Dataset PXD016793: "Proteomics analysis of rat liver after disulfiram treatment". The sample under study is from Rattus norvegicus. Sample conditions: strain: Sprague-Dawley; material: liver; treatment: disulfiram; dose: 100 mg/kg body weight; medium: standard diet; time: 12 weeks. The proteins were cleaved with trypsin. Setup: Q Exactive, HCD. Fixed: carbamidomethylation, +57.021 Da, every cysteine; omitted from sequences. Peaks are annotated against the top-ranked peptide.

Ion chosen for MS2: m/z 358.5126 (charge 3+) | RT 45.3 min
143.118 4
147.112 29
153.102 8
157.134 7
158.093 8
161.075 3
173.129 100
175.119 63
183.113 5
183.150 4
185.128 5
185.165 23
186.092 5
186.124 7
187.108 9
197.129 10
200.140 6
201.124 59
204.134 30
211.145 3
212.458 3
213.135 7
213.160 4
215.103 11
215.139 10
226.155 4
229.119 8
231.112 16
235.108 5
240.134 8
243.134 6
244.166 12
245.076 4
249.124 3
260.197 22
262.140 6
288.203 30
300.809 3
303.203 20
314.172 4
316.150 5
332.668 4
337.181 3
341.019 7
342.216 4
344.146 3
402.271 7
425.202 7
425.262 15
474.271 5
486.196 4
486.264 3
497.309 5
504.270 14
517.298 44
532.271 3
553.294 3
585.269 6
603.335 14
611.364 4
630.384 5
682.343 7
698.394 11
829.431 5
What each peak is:
- 175.119: y1
- 288.203: y2
- 425.262: y3
- 213.135: y3^2
- 611.364: y5
- 698.394: y6
- 829.431: y7
- 158.093: y1-NH3
- 585.269: b6-CH4SO
- 337.181: p-CH4SO^3
Putative peptide: M[Oxidation]PMSSVHLR
Estimated probability: 70%
Also possible: MPM[Oxidation]SSVHLR (30%)
Species: Rattus norvegicus
Measured neutral mass: 1072.516 Da